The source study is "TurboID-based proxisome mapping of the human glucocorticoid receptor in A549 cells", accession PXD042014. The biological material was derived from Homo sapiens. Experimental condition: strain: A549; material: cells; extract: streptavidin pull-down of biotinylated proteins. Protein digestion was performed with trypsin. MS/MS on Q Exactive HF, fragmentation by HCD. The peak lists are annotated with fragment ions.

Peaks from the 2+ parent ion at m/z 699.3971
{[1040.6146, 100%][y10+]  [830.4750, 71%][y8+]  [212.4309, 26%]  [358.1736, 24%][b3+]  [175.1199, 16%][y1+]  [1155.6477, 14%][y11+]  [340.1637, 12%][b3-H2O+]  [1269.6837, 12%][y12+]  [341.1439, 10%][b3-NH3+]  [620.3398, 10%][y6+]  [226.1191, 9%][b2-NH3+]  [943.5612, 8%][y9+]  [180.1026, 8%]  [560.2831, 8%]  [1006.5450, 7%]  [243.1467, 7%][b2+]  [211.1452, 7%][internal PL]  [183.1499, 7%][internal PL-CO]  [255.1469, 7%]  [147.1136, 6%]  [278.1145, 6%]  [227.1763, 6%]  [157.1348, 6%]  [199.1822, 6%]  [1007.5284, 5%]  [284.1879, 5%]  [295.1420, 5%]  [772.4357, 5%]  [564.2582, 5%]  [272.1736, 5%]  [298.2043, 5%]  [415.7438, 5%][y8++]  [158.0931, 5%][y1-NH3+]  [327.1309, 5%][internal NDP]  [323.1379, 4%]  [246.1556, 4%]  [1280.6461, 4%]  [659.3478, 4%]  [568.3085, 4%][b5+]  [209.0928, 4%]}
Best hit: KNDPLPISTVGTR - fairly confident, 90%
Molecular formula: C60H104N18O20
Theoretical neutral mass: 1396.7674 Da
Precursor error: +8.7 ppm
Intensity explained: 69%
Species: Homo sapiens
Precursor neutral mass: 1396.780 Da
Order not shown by the fragments: P6-I7, S8-T12